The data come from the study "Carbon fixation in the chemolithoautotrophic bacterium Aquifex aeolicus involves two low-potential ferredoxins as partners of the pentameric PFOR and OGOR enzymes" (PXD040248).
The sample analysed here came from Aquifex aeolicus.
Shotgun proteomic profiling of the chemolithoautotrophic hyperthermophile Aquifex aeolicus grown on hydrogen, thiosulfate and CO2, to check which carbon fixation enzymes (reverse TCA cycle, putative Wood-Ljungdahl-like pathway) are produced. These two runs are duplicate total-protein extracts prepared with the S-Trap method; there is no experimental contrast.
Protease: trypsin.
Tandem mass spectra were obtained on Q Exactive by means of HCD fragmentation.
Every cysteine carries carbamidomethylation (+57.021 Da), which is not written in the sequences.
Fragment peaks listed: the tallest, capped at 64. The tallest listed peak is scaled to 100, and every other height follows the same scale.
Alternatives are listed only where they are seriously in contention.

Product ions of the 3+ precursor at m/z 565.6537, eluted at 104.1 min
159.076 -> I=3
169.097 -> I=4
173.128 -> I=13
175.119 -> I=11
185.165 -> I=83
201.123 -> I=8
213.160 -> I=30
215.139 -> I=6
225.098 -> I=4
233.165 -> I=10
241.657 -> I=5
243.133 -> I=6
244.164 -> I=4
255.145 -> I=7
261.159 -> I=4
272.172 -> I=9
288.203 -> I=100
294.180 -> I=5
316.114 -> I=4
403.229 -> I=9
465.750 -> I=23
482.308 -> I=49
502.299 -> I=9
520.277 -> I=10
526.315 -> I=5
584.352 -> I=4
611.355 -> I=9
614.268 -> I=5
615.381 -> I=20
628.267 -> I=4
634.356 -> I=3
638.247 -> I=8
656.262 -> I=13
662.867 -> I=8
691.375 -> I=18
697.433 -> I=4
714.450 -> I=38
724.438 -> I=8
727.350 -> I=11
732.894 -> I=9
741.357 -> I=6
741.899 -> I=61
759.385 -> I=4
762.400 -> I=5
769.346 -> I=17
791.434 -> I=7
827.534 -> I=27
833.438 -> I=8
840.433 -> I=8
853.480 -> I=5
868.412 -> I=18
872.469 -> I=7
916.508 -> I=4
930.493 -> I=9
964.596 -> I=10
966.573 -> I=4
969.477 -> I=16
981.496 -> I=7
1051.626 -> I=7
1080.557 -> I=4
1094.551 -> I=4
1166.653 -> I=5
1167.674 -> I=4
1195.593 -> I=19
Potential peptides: {"IVTGGTDSHIVLVDLR": "very high"}
Modifications: none
Elemental formula: C74H127N21O24
Error: +1.8 ppm
Share of listed intensity explained: 60%
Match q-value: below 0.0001
Neutral mass: 1693.939 Da
Order not fixed by the main ion series: none
Interpreted peaks:
159.076,TG internal
173.128,VT-CO internal
175.119,y1+
185.165,a2+
201.123,VT internal
213.160,b2+
225.098,SH internal
288.203,y2+
403.229,y3+
502.299,y4+
526.315,y9++
615.381,y5+
634.356,y11++
662.867,y12++
691.375,y13++
714.450,y6+
732.894,y14-H2O++
741.899,y14++
791.434,y15++
827.534,y7+
868.412,b9+
964.596,y8+
981.496,b10+
1051.626,y9+
1166.653,y10+
Further peaks fit a co-eluting peptide: GQYGHAIIEIEPLPR (3+, m/z 564.97): y2+ 272.172, y4+ 482.308, y5+ 611.355, b6+ 614.268, y6+ 724.438, b7+ 727.350, b8+ 840.433, y7+ 853.480, b9+ 969.477